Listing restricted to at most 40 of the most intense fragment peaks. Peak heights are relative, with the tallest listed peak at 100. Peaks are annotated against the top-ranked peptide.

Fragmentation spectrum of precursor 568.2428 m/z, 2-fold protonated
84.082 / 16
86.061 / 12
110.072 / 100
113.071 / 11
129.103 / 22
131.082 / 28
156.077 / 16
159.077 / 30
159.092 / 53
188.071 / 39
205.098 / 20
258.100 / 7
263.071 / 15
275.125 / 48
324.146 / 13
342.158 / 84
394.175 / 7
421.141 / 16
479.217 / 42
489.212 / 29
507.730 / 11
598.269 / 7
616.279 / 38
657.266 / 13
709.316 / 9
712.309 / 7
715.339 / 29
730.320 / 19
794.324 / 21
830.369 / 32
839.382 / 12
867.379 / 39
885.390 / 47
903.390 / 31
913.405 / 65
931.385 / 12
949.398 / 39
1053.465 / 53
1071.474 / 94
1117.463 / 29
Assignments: y1 205.098; y2 342.158; y3 479.217; y4 616.279; y5 715.339; y6 830.369; y7 2+ 489.212; b2 159.077; b4 421.141; b6 657.266; b7 794.324; b8 931.385; y2-H2O 324.146; y4-H2O 598.269; y7-CH4SO 913.405; a2 131.082; a8 903.390; int. M[Oxidation]D 263.071; int. HH 275.125; immonium H 110.072; immonium W 159.092
First choice: GTM[Oxidation]DVHHHW
Confidence in the match: confident
Not ruled out: -
PTMs: oxidation on M3 | Formula: C49H66N16O14S | Theoretical neutral mass: 1134.4665 Da | Error: +4.0 ppm | Backbone bonds with an ion: 7 of 8 | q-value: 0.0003 | Order taken from the database: G1-T2

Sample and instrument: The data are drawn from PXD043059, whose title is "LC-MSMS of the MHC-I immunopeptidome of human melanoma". Sample organism: Homo sapiens. Recorded for this sample: extract: MHC class I immunoprecipitated peptides. The peptides went into the measurement without being digested by a protease. Instrument of acquisition: orbitrap.